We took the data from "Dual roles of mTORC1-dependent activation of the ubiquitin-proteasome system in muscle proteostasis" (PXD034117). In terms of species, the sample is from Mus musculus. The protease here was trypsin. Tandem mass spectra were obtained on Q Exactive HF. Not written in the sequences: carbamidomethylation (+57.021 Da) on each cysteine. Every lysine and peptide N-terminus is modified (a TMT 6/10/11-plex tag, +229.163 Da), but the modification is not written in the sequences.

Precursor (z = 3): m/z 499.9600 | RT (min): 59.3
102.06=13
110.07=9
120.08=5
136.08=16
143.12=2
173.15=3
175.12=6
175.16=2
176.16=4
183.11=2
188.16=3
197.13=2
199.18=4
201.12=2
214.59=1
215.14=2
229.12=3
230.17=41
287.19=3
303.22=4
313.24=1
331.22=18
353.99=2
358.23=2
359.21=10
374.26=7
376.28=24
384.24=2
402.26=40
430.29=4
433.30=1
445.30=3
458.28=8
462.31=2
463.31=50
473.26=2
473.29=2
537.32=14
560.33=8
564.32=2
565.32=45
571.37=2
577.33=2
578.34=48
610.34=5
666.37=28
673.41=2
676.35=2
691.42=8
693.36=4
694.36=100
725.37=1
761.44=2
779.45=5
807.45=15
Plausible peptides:
* TAYELLDSK [firm, 99%]
Modified residues: only the fixed ones
Error: +6.0 ppm
Intensity explained: 83%
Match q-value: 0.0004
Precursor neutral mass: 1496.858 Da
Order not fixed by the main ion series: none
Matched peaks: imm E at 102.06 | imm Y at 136.08 | internal LD-CO at 201.12 | internal LD at 229.12 | tag ion at 230.17 | a1 at 303.22 | b1 at 331.22 | a2 at 374.26 | y1 at 376.28 | b2-H2O at 384.24 | b2 at 402.26 | y2-H2O at 445.30 | y2 at 463.31 | a3 at 537.32 | y3-H2O at 560.33 | b3 at 565.32 | y3 at 578.34 | a4 at 666.37 | y4-H2O at 673.41 | b4-H2O at 676.35 | y4 at 691.42 | b4 at 694.36 | a5 at 779.45 | b5 at 807.45